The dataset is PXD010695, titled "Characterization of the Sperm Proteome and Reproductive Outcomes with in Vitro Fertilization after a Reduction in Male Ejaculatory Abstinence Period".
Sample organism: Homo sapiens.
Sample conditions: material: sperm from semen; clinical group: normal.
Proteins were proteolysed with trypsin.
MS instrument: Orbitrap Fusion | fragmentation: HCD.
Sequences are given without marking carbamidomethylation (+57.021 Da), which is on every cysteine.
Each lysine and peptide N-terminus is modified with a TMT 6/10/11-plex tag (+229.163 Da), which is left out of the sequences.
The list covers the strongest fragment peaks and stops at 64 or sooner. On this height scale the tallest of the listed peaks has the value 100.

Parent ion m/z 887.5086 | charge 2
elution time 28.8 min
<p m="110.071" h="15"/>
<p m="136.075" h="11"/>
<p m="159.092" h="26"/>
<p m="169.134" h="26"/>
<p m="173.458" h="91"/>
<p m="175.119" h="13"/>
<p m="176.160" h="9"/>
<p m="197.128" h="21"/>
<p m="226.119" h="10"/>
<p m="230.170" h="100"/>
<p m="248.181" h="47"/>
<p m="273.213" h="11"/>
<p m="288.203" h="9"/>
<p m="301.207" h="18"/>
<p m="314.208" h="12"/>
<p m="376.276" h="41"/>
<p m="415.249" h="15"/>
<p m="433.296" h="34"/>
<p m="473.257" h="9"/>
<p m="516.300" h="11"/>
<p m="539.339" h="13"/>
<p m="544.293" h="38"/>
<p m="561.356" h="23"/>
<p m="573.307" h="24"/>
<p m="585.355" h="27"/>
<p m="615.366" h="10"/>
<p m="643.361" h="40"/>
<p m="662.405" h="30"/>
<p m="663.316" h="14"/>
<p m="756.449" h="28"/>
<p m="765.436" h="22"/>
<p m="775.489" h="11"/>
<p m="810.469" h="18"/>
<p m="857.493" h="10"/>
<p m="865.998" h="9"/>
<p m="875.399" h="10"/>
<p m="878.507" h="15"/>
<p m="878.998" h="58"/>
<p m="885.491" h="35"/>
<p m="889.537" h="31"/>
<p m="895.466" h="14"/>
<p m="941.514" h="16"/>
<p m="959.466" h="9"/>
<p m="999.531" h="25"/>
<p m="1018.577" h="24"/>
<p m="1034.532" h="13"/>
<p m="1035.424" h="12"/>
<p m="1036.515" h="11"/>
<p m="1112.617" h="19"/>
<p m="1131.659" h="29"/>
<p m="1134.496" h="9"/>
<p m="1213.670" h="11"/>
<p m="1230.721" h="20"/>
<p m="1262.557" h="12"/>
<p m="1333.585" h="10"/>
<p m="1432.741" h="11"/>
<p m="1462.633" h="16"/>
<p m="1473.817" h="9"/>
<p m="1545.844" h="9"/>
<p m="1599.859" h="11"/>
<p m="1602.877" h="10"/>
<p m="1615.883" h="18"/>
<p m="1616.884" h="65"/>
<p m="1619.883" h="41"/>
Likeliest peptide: ANEVLENLTQGK
P(correct): 0.99
Other contenders: n/a
Chemical formula: C71[13C]8H134N18[15N]2O25
Calculated monoisotopic mass: 1773.0038 Da
Explained intensity: 49%
Cleavages seen: 11 of 11
Source protein: Trafficking protein particle complex subunit 11 (TRAPPC11, Q7Z392)
Residues: 645-656
Peak labels: {"230.170": "cleaved tag", "273.213": "a1", "301.207": "b1", "376.276": "y1", "415.249": "b2", "433.296": "y2", "516.300": "a3", "544.293": "b3", "561.356": "y3", "615.366": "a4", "643.361": "b4", "662.405": "y4", "756.449": "b5", "775.489": "y5", "857.493": "a6", "878.507": "parent-H2O 2+", "878.998": "parent-NH3 2+", "885.491": "b6", "889.537": "y6", "999.531": "b7", "1018.577": "y7", "1112.617": "b8", "1131.659": "y8", "1213.670": "b9", "1230.721": "y9", "1473.817": "y11"}